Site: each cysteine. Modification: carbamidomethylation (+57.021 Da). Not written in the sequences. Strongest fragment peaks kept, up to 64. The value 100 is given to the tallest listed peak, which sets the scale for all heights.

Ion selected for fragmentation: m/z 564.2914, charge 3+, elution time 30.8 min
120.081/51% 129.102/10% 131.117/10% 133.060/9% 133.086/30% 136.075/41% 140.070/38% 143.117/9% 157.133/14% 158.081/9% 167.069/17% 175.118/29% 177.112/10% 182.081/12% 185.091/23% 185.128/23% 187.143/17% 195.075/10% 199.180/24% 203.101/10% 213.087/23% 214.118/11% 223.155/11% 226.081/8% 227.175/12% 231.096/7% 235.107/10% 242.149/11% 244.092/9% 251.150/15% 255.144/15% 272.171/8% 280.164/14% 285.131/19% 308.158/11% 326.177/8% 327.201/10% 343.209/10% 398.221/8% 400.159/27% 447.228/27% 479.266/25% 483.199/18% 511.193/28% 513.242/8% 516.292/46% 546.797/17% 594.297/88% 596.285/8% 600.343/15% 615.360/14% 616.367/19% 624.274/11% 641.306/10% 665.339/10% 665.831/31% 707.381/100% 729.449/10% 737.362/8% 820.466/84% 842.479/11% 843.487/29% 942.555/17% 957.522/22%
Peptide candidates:
1. ETLQDFHLIFSNAR (99%)
Calculated mass: 1689.8475 Da | Mass error: +2.9 ppm | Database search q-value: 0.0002 | Protein: Transcription regulatory protein SNF2 (SNF2, P22082) | Position in protein: 1615-1628 | Observed mass: 1689.852 Da | Stretches of unproven order: E1-T2, L3-F6, S11-A13
Peak labels: 120.081 = immonium F, 175.118 = y1, 203.101 = a2, 213.087 = b2-H2O, 231.096 = b2, 400.159 = int(DFH), 447.228 = y4, 479.266 = y8++, 513.242 = int(DFHL), 594.297 = y5, 665.339 = y11-H2O++, 665.831 = y11-NH3++, 707.381 = y6, 820.466 = y7, 957.522 = y8

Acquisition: The sample material stems from Saccharomyces cerevisiae. Experimental condition: strain: BY4741; material: anti-HA immunoprecipitate of cell lysate; genotype: rub1 deletion expressing HA-tagged P. falciparum NEDD8; treatment: anti-HA immunoprecipitation; medium: YPD; extract: in-gel tryptic digest. Digested with trypsin. Spectra from Q Exactive HF, fragmentation method HCD.